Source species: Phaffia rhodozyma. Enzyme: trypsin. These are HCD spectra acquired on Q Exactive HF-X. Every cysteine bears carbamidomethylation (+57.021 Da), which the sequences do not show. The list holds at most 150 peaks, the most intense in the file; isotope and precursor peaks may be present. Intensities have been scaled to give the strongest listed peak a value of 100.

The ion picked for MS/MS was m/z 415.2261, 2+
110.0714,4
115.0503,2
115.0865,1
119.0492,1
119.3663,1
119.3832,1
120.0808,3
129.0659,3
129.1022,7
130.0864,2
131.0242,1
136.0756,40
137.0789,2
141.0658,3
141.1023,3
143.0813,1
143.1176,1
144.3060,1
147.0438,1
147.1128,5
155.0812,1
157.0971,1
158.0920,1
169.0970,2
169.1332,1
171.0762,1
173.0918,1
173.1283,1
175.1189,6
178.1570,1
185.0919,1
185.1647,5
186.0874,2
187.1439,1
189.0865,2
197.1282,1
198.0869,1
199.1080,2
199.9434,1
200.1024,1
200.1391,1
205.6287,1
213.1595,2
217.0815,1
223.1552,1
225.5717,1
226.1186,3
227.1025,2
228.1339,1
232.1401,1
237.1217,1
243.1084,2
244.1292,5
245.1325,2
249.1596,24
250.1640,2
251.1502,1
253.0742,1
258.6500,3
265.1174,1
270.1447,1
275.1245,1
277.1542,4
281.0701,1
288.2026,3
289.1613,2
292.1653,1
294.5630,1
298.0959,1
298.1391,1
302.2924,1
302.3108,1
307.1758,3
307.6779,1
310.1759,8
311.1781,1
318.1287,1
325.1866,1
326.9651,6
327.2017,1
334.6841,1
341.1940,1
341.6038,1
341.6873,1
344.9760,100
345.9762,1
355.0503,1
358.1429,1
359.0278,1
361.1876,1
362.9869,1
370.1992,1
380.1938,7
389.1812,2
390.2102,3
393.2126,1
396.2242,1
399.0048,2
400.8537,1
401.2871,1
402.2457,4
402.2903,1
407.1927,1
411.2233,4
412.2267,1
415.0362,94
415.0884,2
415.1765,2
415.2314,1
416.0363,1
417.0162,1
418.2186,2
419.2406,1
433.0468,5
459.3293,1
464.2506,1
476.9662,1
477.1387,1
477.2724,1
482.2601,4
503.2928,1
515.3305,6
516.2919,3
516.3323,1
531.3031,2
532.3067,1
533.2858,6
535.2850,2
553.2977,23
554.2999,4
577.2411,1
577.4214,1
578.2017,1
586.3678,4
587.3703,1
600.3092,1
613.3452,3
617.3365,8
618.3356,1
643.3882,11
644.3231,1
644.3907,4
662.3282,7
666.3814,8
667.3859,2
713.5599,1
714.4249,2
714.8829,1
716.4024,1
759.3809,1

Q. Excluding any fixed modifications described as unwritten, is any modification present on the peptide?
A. None.

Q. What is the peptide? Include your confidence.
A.
1) YLAATYK | very high, 99%

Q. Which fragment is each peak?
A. y(1)+ = 147.1128, y(2)+ = 310.1759, y(3)+ = 411.2233, y(4)+ = 482.2601, y(5)+ = 553.2977, y(6)+ = 666.3814, b(2)+ = 277.1542, y(1)-H2O+ = 129.1022, y(1)-NH3+ = 130.0864, y(2)-H2O+ = 292.1653, y(3)-H2O+ = 393.2126, y(4)-H2O+ = 464.2506, y(5)-H2O+ = 535.2850, a(2)+ = 249.1596, internal AAT-H2O = 226.1186, internal AAT = 244.1292, internal AATY = 407.1927, Y immonium = 136.0756, Y immonium M+1 = 137.0789, internal AAT M+1 = 245.1325, a(2)+ M+1 = 250.1640, y(2)+ M+1 = 311.1781, y(3)+ M+1 = 412.2267, y(5)+ M+1 = 554.2999, y(6)+ M+1 = 667.3859
Probable co-eluting peptide: APEMLGGR, 2+, precursor 415.71. Ions: b(2)+ = 169.0970, y(1)+ = 175.1189, y(2)+ = 232.1401, y(3)+ = 289.1613, b(3)+ = 298.1391, y(4)+ = 402.2457, y(5)+ = 533.2858, y(6)+ = 662.3282, y(7)+ = 759.3809